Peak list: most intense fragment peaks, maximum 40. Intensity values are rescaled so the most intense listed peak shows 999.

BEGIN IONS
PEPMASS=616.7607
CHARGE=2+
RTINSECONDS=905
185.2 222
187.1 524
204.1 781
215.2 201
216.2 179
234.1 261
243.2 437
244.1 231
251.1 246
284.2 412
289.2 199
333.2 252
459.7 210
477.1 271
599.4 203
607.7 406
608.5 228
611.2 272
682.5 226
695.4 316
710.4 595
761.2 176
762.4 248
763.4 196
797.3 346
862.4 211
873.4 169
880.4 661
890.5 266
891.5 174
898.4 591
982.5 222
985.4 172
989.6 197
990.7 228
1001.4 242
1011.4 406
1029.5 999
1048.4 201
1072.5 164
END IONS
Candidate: GAC[Carbamidomethyl]ANHVSTMAN
Confidence in the match: almost certain
Mods: carbamidomethylation on C3
Monoisotopic mass: 1231.5074 Da
Protein: Drebrin-like protein (Dbnl, Q62418)
Location: 95-106
Taxon: Mus musculus
Measured neutral mass: 1231.507 Da
Fragment annotation:
ion	m/z
y2	204.1
y8	873.4
b3	289.2
b6	611.2
b7	710.4
b8	797.3
b9	898.4
b10	1029.5
y2-NH3	187.1
b9-H2O	880.4
b10-H2O	1011.4
a10	1001.4
a11	1072.5
precursor-H2O++	607.7

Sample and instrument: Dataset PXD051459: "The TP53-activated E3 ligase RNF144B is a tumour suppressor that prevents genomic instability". Sample source (organism): Mus musculus. Recorded for this sample: material: oncogene-expressing (E1A, HRas G12V) mouse embryonic fibroblasts; genotype: control shRNA (Renilla); medium: DMEM with 10% FBS. Proteolytic enzyme: trypsin. Data were collected with HCD fragmentation on Orbitrap Eclipse. MS2 resolution: low (0.5 m/z tolerance).